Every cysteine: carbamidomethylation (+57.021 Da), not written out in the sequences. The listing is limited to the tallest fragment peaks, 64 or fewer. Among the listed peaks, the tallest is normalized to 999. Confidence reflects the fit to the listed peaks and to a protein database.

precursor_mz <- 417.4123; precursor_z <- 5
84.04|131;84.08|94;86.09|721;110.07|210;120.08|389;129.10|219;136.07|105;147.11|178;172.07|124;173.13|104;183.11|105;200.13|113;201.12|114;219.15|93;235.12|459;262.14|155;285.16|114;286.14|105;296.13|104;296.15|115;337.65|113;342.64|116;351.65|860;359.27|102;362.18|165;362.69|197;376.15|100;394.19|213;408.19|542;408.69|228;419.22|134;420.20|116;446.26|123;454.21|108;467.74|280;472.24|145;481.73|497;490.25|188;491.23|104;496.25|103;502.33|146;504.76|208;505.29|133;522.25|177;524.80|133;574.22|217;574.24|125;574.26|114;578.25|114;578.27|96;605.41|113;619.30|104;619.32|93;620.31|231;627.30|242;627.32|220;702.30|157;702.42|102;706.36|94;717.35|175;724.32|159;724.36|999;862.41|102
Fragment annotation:
  147.11 y1
  262.14 y2
  490.25 y4
  627.30 y5
  724.36 y6
  362.69 y6++
  504.76 y9++
  235.12 b2
  574.24 b5
  702.30 b6
  351.65 b6++
  408.19 b7++
  481.73 b8++
  129.10 y1-H2O
  472.24 y4-H2O
  706.36 y6-H2O
  467.74 y8-NH3++
  496.25 y9-NH3++
  342.64 b6-H2O++
  285.16 int IGN
  578.25 int PHEVD
  84.04 imm(E-H2O)
  86.09 imm(L/I)
  120.08 imm(F)
Candidate peptides:
1) HPDSHQLFIGNLPHEVDK 99%
Mass error: -1.5 ppm; Intensity explained: 58%; Bonds covered: 11 of 17; Organism: Homo sapiens; Observed mass: 2082.025 Da; Order taken from the database: H1-P2, D3-H5, G10-L12, E15-V16

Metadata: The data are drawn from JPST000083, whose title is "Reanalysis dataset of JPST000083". The material is from Homo sapiens. Conditions of this sample: strain: 414C2 induced pluripotent stem cell line; material: cells. Protein cleavage by trypsin. MS used: TripleTOF 5600.